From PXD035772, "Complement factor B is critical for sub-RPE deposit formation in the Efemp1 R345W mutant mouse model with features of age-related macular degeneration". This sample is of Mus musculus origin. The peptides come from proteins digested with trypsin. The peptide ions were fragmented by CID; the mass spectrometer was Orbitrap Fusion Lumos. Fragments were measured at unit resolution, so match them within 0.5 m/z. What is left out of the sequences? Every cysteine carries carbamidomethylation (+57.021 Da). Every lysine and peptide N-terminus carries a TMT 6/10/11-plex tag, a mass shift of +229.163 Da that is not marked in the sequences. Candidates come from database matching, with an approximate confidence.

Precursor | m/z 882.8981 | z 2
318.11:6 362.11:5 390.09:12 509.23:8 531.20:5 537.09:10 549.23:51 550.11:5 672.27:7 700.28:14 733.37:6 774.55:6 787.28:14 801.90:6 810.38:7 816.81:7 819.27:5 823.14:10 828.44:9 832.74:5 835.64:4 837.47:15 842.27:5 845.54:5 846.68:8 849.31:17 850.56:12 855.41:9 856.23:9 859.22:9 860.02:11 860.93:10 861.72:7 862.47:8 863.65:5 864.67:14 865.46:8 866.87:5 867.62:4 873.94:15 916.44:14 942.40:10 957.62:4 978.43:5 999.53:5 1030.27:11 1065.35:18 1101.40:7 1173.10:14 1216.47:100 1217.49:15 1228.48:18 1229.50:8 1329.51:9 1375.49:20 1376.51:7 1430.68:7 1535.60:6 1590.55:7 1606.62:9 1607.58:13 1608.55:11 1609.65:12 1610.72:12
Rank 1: CFYSENADLTCR
Assignment confidence: near certain, 99%
Molecular formula: C71[13C]4H114N19[15N]O25S2; Theoretical neutral mass: 1763.7810 Da; Error: +0.4 ppm; Backbone bonds with an ion: 11 of 11; From protein: Netrin-4 (Ntn4, Q9JI33); Location: 62-73; Species: Mus musculus; Cleavage: one end was not made by the enzyme; Order not fixed by the main ion series: none
Peak annotations: 549.23 = y_4 | 849.31 = y_7 | 978.43 = y_8 | 1065.35 = y_9 | 1228.48 = y_10 | 1375.49 = y_11 | 390.09 = b_1 | 537.09 = b_2 | 700.28 = b_3 | 787.28 = b_4 | 916.44 = b_5 | 1030.27 = b_6 | 1101.40 = b_7 | 1216.47 = b_8 | 1329.51 = b_9 | 1430.68 = b_10 | 1590.55 = b_11 | 318.11 = y_2-NH3 | 531.20 = y_4-H2O | 362.11 = a_1 | 509.23 = a_2 | 672.27 = a_3 | 873.94 = p-H2O²⁺ | 550.11 = y_4 isotope | 1217.49 = b_8 isotope | 1229.50 = y_10 isotope | 1376.51 = y_11 isotope